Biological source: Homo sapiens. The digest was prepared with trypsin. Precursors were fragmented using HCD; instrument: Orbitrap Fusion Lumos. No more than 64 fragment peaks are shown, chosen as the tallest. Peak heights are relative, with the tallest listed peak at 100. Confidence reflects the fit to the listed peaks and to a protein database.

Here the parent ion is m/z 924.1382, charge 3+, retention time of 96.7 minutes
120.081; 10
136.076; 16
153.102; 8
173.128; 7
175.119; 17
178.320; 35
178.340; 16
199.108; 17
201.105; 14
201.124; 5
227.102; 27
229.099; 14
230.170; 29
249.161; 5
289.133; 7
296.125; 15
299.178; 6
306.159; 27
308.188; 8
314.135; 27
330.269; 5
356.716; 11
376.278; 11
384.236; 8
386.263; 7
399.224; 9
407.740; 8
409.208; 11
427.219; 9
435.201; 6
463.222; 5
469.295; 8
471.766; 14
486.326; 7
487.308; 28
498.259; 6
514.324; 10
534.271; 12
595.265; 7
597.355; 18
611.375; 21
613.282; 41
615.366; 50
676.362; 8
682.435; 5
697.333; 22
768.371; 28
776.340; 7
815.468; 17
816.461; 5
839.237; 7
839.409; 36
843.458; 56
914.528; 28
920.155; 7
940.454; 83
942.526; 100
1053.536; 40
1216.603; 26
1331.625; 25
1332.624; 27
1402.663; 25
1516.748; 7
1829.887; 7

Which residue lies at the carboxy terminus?
Arginine, i.e. R.

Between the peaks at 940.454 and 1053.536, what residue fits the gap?
Taking the difference yields 113.082, in agreement with leucine or isoleucine (L/I), residue mass 113.084.

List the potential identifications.
EK[TMT6plex]QPMVPESLADYITAAYVEMR (secure)

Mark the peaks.
136.08 (Y immonium), 173.13 (int(SL-28)), 175.12 (y1), 199.11 (int(PE-28)), 201.11 (int(PM-28)), 201.12 (int(SL)), 227.10 (int(PE)), 229.10 (int(PM)), 230.17 (tag ion), 289.13 (y2-17), 296.13 (int(PES-18)), 299.18 (b3-18^2+), 306.16 (y2), 308.19 (b3^2+), 314.14 (int(PES)), 356.72 (b4^2+), 427.22 (int(PESL)), 435.20 (y3), 463.22 (int(LADY)), 469.30 (b2-18), 471.77 (b6^2+), 486.33 (int(K[TMT6plex]Q)), 487.31 (b2), 498.26 (int(PESLA)), 534.27 (y4), 597.36 (b3-18), 613.28 (int(PESLAD)), 615.37 (b3), 676.36 (b10-17^2+), 697.33 (y5), 768.37 (y6), 815.47 (a5), 839.41 (y7), 843.46 (b5), 914.53 (a6), 940.45 (y8), 942.53 (b6), 1053.54 (y9), 1216.60 (y10), 1331.63 (y11), 1332.62 (y11 iso1), 1402.66 (y12)

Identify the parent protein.
DNA replication licensing factor MCM7 (MCM7, P33993), residues 568 to 589.

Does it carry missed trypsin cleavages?
1, located after K2.

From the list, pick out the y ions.
y1, y2, y3, y4, y5, y6, y7, y8, y9, y10, y11 and y12.